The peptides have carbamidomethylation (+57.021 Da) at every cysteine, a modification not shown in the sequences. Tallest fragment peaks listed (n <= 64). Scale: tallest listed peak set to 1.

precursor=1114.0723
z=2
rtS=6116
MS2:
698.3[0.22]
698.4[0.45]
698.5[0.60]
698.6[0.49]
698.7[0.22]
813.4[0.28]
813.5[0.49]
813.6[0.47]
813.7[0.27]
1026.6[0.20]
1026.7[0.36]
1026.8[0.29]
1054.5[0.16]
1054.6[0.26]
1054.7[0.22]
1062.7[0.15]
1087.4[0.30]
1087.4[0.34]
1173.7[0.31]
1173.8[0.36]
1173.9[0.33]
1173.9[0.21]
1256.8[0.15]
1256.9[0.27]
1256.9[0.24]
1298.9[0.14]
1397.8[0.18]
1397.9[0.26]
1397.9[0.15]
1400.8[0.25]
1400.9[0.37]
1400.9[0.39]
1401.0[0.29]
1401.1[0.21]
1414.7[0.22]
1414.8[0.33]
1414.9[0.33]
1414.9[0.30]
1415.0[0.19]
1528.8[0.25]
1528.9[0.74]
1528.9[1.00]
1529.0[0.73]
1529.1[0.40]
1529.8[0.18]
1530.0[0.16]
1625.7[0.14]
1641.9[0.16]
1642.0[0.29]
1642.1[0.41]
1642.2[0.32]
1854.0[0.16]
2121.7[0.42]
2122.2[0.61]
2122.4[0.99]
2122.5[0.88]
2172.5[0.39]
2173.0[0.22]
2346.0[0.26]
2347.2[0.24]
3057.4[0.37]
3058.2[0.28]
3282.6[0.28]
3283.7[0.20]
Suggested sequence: NNDEIIGANIFNVDPNLNLK - 90%
Modified residues: none; Calculated monoisotopic mass: 2226.1281 Da; Protein match: tRNA binding domain protein (TS59_0753, A0AAE2JTF2); Precursor neutral mass: 2226.130 Da
Labelled peaks:
698.5  y6+
813.5  y7+
1026.7  y9+
1054.6  b10+
1173.8  y10+
1298.9  b12-NH3+
1397.9  b13-NH3+
1400.9  y12+
1414.8  b13+
1528.9  y14+
1642.1  y15+
1854.0  b17+

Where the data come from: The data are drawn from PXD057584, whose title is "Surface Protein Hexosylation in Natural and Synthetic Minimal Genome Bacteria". Species listed for the study: Mycoplasmoides genitalium G37 and Mycoplasma mycoides subsp. capri str. GM12. Stationary-phase cells grown in SP4 with maltose, PBS-washed, osmotically lysed, membranes pelleted at 36,000 x g; Rapigest, reduction/alkylation, trypsin/Lys-C digest, C18 cleanup; nanoLC C18 on Orbitrap Velos Pro, top-18 CID DDA. The sample: strain: JCVI-Syn3A; material: membrane-enriched cell fraction; genotype: synthetic minimal genome; medium: SP4 medium with 3 mg/mL maltose; time: stationary phase; extract: trypsin/Lys-C digest, C18 cleanup. Digestion: trypsin. The experiment used LTQ Orbitrap Velos Pro as its mass spectrometer. Low-resolution MS/MS; allow 0.5 m/z on fragment masses.